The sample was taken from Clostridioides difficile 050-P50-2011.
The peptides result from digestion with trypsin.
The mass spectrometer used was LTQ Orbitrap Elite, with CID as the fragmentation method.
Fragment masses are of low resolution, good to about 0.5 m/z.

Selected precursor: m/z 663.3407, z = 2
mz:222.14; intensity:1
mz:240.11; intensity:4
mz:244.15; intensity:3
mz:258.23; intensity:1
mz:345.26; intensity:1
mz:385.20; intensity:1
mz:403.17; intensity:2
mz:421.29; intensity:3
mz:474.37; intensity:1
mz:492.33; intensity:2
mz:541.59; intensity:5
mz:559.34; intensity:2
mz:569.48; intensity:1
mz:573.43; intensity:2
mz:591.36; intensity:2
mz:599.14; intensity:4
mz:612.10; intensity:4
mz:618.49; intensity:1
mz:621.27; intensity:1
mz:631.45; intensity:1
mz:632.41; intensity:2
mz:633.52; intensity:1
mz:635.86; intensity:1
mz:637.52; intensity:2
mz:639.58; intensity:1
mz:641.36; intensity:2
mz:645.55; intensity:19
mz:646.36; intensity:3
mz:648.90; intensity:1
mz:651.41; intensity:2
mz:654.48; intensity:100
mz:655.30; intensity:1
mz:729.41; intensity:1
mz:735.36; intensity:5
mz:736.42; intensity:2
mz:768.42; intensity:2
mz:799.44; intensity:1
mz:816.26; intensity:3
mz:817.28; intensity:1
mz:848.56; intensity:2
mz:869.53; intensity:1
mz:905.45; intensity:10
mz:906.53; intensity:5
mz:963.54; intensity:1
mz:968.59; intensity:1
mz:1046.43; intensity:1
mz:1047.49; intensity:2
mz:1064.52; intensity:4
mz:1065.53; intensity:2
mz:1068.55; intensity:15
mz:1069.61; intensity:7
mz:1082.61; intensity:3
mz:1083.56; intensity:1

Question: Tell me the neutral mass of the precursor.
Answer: Mass (neutral) 1324.667 Da, computed as (m/z − 1.00728) × 2.

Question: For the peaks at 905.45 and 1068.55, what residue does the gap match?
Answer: A gap of 163.10 fits tyrosine (Y), residue mass 163.06.

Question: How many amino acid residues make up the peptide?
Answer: Length: 11 residues.

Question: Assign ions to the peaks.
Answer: 244.15 -> y(2) +PK, 492.33 -> y(4) +FT, 735.36 -> y(6) +NE, 848.56 -> y(7) +L, 905.45 -> y(8) +G, 1068.55 -> y(9) +Y, 599.14 -> y(10)++ +K, 421.29 -> b(3) +EKY, 1082.61 -> b(9), 240.11 -> b(2)-H2O, 573.43 -> b(5)-H2O, 1064.52 -> b(9)-H2O, 654.48 -> p-H2O++, 736.42 -> y(6) isotope, 906.53 -> y(8) isotope, 1069.61 -> y(9) isotope, 1083.56 -> b(9) isotope

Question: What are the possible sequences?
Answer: EKYGLNEFTPK
Confidence in the match: 99%
Runners-up: none

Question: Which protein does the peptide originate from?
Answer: P-type Ca(2+) transporter (BN1095_260025, A0A069A961), residues 43 to 53; the same sequence is also encoded elsewhere (other genes: 3).